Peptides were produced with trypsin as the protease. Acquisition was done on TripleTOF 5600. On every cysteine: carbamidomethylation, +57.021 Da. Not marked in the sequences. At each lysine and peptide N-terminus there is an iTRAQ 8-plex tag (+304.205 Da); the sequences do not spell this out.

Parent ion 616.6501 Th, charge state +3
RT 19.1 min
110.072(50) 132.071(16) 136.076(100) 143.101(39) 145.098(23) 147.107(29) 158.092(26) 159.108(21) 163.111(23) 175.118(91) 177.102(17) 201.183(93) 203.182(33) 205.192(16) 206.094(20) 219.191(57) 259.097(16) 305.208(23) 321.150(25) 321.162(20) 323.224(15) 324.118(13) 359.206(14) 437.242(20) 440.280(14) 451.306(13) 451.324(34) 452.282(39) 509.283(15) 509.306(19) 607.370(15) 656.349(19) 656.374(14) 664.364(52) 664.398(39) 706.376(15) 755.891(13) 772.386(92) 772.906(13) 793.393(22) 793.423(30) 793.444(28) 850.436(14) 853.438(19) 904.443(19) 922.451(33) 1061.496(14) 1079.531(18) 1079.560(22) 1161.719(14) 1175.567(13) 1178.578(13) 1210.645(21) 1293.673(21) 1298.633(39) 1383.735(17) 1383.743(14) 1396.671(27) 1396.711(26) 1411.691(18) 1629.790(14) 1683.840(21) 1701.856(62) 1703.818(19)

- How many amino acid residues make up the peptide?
  The peptide is 13 residues long.

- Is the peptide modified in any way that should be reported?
  No, none.

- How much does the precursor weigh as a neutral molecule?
  Mass (neutral) 1846.928 Da, computed as (m/z − 1.00728) × 3.

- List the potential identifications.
  FGFNREEGGIVYR
Match probability: 99%

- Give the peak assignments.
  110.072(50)[?] 132.071(16)[?] 136.076(100)[imm(Y)] 143.101(39)[?] 145.098(23)[?] 147.107(29)[?] 158.092(26)[y1-NH3] 159.108(21)[?] 163.111(23)[?] 175.118(91)[y1] 177.102(17)[?] 201.183(93)[?] 203.182(33)[?] 205.192(16)[?] 206.094(20)[?] 219.191(57)[?] 259.097(16)[?] 305.208(23)[?] 321.150(25)[y2-NH3] 321.162(20)[?] 323.224(15)[?] 324.118(13)[?] 359.206(14)[?] 437.242(20)[y3] 440.280(14)[?] 451.306(13)[?] 451.324(34)[?] 452.282(39)[b1] 509.283(15)[?] 509.306(19)[b2] 607.370(15)[?] 656.349(19)[?] 656.374(14)[b3] 664.364(52)[?] 664.398(39)[?] 706.376(15)[b10^2] 755.891(13)[b11^2] 772.386(92)[?] 772.906(13)[?] 793.393(22)[?] 793.423(30)[y7] 793.444(28)[?] 850.436(14)[?] 853.438(19)[?] 904.443(19)[y8-H2O] 922.451(33)[y8] 1061.496(14)[?] 1079.531(18)[?] 1079.560(22)[?] 1161.719(14)[?] 1175.567(13)[y10-NH3] 1178.578(13)[?] 1210.645(21)[?] 1293.673(21)[?] 1298.633(39)[b9] 1383.735(17)[?] 1383.743(14)[?] 1396.671(27)[?] 1396.711(26)[y12] 1411.691(18)[?] 1629.790(14)[?] 1683.840(21)[?] 1701.856(62)[?] 1703.818(19)[?]

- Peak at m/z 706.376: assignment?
  You are looking at b10^2 at m/z 706.376, which corresponds to the first 10 residues (FGFNREEGGI), charge 2+.